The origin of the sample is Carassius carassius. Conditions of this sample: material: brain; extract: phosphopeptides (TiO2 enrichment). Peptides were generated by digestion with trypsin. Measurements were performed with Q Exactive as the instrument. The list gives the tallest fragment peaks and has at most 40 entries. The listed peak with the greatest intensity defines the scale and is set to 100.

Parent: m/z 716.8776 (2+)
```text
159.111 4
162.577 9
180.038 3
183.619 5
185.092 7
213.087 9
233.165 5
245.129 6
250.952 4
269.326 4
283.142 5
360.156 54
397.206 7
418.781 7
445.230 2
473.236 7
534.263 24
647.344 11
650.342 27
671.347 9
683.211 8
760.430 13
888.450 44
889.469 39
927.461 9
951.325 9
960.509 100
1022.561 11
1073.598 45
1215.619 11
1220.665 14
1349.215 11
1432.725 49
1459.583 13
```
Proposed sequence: DPFLAELLHSYK (prob. 99%)
PTMs: none
Formula: C68H101N15O19
Calculated monoisotopic mass: 1431.7398 Da
Mass error: +0.6 ppm
Matched intensity: 62%
Neutral mass: 1431.741 Da
Order not shown by the fragments: D1-P2, S10-K12
Marked peaks: 960.51: y8; 360.16: b3; 1073.60: y9; 889.47: y7; 650.34: y11-H2O 2+; 534.26: y4; 1220.67: y10; 760.43: y6; 647.34: y5; 213.09: b2; 185.09: a2; 397.21: y3; 473.24: b4; 245.13: int PF